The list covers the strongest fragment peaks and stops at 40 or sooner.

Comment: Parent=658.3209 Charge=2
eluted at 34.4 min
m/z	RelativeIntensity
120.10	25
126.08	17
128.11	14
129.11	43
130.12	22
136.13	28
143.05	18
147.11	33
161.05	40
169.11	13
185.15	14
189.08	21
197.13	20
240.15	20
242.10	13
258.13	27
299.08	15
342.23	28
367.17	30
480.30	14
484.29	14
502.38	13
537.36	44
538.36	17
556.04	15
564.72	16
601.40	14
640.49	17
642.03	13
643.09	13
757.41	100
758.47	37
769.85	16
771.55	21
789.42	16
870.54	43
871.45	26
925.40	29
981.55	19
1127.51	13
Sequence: GMEQLGYGIGYK [99%]
Modified residues: none
Theoretical neutral mass: 1314.6278 Da
Precursor error: -0.4 ppm
Explained intensity: 53%
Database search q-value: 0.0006
Protein: Replication-associated recombination protein A (Ccel_1936, B8I3E1)
Taxon: Ruminiclostridium cellulolyticum
Neutral mass: 1314.627 Da
Stretches of unproven order: G1-M2, E3-Q4, G6-Y7, G10-Y11
Peaks accounted for: 129.11 -> y1-H2O, 136.13 -> imm. Y, 147.11 -> y1, 161.05 -> a2, 189.08 -> b2, 367.17 -> y3, 480.30 -> y4, 537.36 -> y5, 538.36 -> y5 13C, 757.41 -> y7, 758.47 -> y7 13C, 870.54 -> y8, 871.45 -> y8 13C, 981.55 -> y9-NH3, 1127.51 -> y10

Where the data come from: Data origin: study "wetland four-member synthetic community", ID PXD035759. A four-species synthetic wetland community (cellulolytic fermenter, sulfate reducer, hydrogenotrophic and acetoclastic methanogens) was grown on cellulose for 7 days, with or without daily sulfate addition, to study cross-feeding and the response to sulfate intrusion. Recorded for this sample: organism: Ruminiclostridium cellulolyticum + Desulfovibrio vulgaris + Methanospirillum hungatei + Methanosaeta concilii; strain: H10 + Hildenborough + JF-1 + GP6; material: cells (quad-culture cell pellet); medium: modified VM medium with 10 g/L cellulose. The digest was prepared with trypsin. The instrument was LTQ Orbitrap Elite, and the fragmentation method was HCD. The fragment scans are low resolution (about ±0.5 m/z).